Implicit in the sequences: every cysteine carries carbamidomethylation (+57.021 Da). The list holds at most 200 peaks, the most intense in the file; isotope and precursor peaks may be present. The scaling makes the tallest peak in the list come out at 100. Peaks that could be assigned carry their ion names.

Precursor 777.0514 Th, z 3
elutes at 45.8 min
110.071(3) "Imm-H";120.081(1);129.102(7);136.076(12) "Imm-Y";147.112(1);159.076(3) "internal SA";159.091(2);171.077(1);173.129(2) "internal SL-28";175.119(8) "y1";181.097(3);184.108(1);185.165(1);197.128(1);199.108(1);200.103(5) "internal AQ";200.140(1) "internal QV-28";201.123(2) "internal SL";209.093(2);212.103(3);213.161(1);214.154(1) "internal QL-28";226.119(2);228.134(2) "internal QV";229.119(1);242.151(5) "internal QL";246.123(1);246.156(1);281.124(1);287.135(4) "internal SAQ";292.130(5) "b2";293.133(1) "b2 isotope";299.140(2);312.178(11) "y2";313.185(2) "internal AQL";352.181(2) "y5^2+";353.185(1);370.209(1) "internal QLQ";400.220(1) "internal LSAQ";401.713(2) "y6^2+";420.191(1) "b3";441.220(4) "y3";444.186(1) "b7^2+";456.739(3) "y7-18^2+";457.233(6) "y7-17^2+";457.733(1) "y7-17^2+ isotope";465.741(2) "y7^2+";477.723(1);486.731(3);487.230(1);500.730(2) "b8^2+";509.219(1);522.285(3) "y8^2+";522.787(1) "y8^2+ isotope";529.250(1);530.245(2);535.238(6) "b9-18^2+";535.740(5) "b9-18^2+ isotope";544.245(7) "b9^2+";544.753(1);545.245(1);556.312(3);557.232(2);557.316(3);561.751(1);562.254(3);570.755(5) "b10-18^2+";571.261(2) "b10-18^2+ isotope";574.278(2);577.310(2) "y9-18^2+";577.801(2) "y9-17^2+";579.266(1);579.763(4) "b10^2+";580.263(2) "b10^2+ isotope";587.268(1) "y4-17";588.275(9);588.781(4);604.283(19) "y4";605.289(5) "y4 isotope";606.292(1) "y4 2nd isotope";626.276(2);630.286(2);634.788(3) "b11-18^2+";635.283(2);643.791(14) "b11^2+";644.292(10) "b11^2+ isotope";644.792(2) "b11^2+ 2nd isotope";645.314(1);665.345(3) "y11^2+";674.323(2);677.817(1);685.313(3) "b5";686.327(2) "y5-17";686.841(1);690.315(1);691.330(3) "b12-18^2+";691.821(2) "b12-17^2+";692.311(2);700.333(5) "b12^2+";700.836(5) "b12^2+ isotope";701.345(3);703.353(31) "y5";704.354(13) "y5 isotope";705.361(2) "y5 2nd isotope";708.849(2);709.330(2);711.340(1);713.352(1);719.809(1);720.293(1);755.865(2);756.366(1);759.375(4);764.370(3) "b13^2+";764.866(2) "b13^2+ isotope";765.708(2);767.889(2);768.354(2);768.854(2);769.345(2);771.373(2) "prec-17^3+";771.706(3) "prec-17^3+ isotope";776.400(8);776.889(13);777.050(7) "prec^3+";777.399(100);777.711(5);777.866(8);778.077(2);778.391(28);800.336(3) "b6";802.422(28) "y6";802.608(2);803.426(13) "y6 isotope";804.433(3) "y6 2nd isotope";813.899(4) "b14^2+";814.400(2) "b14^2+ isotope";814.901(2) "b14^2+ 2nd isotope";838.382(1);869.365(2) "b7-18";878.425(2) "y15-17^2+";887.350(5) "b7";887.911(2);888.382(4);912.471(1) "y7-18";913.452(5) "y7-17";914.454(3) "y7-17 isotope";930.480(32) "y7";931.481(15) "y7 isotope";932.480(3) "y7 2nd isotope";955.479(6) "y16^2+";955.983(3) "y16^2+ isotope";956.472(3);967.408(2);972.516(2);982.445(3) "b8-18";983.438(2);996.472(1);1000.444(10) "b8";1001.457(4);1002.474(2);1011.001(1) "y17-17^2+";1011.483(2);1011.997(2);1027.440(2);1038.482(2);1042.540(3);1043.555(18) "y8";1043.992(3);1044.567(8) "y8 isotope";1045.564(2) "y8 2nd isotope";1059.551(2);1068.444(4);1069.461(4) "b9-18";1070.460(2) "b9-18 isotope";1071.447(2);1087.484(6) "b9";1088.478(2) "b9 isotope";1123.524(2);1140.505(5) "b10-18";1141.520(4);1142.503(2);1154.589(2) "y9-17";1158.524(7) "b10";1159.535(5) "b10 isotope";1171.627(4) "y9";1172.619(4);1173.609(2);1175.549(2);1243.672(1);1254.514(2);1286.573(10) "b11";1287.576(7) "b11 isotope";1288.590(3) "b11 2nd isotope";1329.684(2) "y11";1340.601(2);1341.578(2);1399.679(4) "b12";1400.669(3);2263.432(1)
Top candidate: YQQHQDSLSAQLQVVYEHR
Posterior probability: 99%
PTMs: none | Chemical formula: C101H153N31O33 | Error: +3.3 ppm | Share of listed intensity explained: 60% | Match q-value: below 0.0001 | Protein match: Golgi integral membrane protein 4 (Golim4, Q8BXA1) | Precursor neutral mass: 2328.132 Da | Residues the ladder does not order: Y1-Q2, H4-Q5

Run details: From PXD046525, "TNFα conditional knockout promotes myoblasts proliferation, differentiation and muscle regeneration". Sample: Mus musculus. The sample: material: primary myoblasts; genotype: floxed control (Tnf flox); time: 2 days differentiation; extract: nuclear protein fraction. Enzyme: trypsin. Precursors were fragmented using HCD; instrument: Orbitrap Exploris 480.